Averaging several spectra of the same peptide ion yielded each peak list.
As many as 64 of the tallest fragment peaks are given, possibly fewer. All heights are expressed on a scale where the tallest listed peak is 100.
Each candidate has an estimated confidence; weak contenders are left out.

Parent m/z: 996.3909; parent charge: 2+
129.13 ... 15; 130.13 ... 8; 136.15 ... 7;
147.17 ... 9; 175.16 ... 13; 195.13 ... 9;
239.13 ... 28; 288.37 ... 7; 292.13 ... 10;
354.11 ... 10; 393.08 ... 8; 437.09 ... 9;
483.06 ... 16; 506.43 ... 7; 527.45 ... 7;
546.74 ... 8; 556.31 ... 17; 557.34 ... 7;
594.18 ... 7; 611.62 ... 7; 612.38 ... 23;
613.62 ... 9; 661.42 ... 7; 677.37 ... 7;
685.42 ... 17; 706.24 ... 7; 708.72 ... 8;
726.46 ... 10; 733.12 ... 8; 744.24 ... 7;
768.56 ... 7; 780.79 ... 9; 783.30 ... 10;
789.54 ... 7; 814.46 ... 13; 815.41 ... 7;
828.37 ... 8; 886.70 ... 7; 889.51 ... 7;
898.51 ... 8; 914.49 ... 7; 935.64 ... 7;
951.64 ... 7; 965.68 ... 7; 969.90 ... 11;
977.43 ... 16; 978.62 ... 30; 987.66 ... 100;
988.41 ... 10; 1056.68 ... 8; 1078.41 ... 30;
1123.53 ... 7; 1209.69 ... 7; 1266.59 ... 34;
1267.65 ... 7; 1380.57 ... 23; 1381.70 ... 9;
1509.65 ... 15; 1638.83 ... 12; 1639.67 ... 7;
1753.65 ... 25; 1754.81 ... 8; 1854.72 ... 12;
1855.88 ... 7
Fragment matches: 175.16: y1; 393.08: y3; 556.31: y4; 685.42: y5; 814.46: y6; 977.43: y7; 1078.41: y8; 1266.59: y10; 1380.57: y11; 1509.65: y12; 1638.83: y13; 1753.65: y14; 1854.72: y15; 239.13: b2; 354.11: b3; 483.06: b4; 612.38: b5; 726.46: b6; 783.30: b7; 914.49: b8; 594.18: b5-H2O; 987.66: p-H2O++; 136.15: Y immonium; 557.34: y4 13C; 815.41: y6 13C; 1267.65: y10 13C; 1381.70: y11 13C; 1639.67: y13 13C; 1754.81: y14 13C; 1855.88: y15 13C
Putative peptide: HTDEENGMTYEEYMSR (almost certain, 99%)
Formula: C81H118N22O33S2
Theoretical neutral mass: 1990.7673 Da
Share of listed intensity explained: 63%
Protein match: UDP-N-acetylmuramoyl-L-alanyl-D-glutamate--2,6-diaminopimelate ligase MurE homolog, chloroplastic (MURE, K7WCC7)
Position in protein: 435-450
Order not fixed by the main ion series: M14-S15

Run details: The sample under study is from Zea mays. Fragmentation: HCD. Fragments were measured at unit resolution, so match them within 0.5 m/z.